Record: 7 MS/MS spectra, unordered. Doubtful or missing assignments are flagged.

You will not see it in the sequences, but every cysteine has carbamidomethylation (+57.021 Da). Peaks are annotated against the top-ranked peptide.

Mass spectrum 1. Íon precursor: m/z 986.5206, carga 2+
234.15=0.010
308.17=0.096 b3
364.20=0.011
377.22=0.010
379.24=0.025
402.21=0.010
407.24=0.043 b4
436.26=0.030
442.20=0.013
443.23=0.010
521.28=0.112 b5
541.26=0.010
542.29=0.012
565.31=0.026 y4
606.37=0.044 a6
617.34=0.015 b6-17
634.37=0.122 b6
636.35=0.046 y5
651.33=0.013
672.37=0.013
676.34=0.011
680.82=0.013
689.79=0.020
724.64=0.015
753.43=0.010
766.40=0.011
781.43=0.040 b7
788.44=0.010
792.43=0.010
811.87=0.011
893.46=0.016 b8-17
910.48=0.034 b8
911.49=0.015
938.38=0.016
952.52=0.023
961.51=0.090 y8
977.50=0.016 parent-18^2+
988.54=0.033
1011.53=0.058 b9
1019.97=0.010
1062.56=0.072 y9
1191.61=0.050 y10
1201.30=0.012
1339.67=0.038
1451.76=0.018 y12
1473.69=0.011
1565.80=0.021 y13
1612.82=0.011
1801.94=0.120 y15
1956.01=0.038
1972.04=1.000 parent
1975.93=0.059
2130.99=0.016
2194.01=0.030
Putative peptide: AVHVNLFETPVEAQYVR
Probability: 99%

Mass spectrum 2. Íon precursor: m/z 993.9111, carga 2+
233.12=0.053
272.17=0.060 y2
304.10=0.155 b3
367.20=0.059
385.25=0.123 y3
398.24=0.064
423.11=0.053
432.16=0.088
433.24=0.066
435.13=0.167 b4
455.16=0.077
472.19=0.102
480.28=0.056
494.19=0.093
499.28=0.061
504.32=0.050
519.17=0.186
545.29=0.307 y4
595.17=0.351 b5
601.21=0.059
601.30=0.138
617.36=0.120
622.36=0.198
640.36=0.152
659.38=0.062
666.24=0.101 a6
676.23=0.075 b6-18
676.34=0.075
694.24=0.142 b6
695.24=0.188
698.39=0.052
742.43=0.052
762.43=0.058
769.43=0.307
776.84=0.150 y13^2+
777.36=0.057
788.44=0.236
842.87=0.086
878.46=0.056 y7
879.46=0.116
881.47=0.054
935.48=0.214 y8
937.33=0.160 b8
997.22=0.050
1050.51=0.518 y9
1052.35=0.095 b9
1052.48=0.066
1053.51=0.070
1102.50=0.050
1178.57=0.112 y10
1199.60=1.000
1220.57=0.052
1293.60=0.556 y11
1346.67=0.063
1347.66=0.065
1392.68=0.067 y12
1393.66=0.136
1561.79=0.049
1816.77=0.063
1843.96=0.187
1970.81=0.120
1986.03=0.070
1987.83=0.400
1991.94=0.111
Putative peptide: GDMMCVN(+0.98)QN(+0.98)GGYLCIPR
Probability: 90%
Competing matches: GDMMCVNQ(+0.98)N(+0.98)GGYLCIPR, probability 10%

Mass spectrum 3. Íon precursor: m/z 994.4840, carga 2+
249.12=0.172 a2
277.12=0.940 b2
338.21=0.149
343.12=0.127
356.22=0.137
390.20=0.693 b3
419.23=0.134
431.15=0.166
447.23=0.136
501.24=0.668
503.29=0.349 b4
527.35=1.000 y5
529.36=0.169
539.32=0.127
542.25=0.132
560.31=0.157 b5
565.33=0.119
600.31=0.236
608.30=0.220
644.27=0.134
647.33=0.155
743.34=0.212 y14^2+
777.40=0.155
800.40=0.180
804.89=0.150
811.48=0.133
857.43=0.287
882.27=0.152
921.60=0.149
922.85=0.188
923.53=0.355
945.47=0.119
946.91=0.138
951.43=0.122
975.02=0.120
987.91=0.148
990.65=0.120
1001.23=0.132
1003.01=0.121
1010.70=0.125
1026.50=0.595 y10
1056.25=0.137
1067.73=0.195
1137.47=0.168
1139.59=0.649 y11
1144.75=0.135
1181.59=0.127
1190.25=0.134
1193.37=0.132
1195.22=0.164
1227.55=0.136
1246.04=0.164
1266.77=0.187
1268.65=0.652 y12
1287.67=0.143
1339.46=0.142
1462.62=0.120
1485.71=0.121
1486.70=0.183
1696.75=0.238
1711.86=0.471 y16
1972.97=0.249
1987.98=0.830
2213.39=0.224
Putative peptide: FELLGCELN(-17.03)GCANPLGLK
Probability: 20%
Competing matches: FELLGCELNGCAN(-17.03)PLGLK, probability 20%

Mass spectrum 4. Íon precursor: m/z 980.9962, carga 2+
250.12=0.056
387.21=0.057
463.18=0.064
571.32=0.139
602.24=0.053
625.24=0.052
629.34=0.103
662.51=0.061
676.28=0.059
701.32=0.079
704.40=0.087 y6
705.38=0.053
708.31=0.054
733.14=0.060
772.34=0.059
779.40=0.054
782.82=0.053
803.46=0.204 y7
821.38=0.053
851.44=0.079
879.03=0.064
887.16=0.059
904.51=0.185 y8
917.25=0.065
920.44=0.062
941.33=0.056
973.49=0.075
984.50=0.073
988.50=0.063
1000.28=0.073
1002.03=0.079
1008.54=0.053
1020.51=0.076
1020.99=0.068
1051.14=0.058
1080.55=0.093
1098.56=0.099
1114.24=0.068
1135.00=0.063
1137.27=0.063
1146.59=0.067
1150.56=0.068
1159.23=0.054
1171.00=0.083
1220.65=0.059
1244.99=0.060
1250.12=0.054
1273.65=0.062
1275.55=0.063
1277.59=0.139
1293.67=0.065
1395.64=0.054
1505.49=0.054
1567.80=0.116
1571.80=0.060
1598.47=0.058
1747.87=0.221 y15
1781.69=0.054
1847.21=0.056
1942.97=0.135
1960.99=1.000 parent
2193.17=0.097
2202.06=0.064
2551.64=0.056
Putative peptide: NVAEFDLMHTVVESLTR
Probability: 80%

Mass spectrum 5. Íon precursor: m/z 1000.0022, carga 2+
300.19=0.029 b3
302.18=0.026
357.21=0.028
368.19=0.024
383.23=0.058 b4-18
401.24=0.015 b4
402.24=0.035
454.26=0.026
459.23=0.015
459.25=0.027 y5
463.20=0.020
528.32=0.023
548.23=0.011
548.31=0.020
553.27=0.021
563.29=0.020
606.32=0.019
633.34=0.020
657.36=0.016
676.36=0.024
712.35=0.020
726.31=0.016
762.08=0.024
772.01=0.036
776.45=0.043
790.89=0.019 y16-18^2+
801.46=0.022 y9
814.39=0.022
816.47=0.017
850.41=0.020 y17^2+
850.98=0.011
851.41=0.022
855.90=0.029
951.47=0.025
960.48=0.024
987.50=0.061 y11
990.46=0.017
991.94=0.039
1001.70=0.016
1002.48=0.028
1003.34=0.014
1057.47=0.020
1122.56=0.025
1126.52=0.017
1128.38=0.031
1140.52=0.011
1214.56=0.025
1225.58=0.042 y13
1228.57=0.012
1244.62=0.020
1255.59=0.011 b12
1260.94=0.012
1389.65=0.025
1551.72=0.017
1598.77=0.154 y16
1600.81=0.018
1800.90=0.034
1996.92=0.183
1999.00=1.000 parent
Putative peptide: VTVTPIYTDGEGVSVSAPGK plus a sodium ion in place of a proton (+21.982 Da), site not determined
Probability: 40%

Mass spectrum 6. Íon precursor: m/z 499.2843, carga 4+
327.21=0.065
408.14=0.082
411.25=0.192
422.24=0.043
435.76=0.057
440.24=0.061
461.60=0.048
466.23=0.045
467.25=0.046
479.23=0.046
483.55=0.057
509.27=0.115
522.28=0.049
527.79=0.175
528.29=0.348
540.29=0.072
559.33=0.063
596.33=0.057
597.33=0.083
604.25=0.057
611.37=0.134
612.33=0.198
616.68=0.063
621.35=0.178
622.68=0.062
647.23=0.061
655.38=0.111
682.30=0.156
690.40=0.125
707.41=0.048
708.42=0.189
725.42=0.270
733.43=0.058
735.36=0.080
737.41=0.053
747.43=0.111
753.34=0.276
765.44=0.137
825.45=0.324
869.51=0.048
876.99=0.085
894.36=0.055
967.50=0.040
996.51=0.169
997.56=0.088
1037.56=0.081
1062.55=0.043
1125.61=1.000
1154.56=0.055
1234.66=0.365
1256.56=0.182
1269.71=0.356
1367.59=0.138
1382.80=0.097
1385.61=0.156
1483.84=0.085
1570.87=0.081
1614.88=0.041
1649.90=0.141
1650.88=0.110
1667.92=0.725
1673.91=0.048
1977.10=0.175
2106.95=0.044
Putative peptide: unassigned

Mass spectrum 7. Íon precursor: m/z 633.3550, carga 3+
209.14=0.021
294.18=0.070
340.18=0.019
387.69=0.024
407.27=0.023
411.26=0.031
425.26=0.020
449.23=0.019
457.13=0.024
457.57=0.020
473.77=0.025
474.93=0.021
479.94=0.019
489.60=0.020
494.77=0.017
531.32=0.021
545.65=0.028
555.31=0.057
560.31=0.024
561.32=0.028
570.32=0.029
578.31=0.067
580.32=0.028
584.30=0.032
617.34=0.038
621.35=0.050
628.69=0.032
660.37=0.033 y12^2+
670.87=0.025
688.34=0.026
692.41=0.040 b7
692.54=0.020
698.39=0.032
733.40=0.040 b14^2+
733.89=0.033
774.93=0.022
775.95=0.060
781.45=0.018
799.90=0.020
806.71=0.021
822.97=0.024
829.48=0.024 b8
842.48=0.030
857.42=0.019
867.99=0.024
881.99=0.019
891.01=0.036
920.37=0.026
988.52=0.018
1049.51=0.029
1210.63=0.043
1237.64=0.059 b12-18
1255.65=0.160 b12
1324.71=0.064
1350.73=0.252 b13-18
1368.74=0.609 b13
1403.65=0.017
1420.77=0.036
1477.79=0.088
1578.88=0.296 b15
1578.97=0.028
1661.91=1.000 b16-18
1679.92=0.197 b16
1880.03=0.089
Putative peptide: ALGTHVIHSTHTLPLTVT
Probability: 80%

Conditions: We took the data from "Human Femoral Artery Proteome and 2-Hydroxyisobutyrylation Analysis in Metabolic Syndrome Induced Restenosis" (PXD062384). The sample comes from Homo sapiens. The proteins were cleaved with trypsin. Spectra from timsTOF Pro. Multiply charged fragments may be listed at their singly charged m/z, since the data were charge-deconvoluted.